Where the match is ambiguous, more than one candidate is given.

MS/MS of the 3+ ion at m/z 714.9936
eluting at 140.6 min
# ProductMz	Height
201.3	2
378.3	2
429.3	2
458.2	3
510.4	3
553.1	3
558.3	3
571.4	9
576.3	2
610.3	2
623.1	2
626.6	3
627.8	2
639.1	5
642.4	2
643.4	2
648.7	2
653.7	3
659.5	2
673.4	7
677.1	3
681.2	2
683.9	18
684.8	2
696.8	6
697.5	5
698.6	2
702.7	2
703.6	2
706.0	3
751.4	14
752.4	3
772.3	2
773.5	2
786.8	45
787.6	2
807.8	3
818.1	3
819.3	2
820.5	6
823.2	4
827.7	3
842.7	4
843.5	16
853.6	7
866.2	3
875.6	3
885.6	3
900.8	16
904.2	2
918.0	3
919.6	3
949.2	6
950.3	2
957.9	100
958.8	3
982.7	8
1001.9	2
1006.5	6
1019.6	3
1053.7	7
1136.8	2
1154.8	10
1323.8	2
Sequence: DINDIAMDLK[Label:13C(6)15N(2)]DAFDENC[Carbamidomethyl]K[Label:13C(6)15N(2)], firm
PTMs: a heavy SILAC label on K10, carbamidomethylation on C17 and a heavy SILAC label on K18
Matched intensity: 57%
Bond coverage: 10 of 17
Protein: Bacilliredoxin SAV1428 (SAV1428, Q99U60)
Taxon: Staphylococcus aureus
Neutral mass: 2141.959 Da
Stretches of unproven order: D1-I2, M7-K10, D11-A12, N16-K18
Fragment ions: y3 = 429.3, b4 = 458.2, y4 = 558.3, b5 = 571.4, b6 = 642.4, y5 = 673.4, y12^2 = 751.4, y13^2 = 786.8, y6 = 820.5, y14^2 = 843.5, y15^2 = 900.8, y16^2 = 957.9, y8 = 1006.5, b12 = 1323.8

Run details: The biological material was derived from Staphylococcus aureus subsp. aureus str. Newman. Proteins were proteolysed with trypsin. Ions fragmented via CID. The fragment scans are low resolution (about ±0.5 m/z).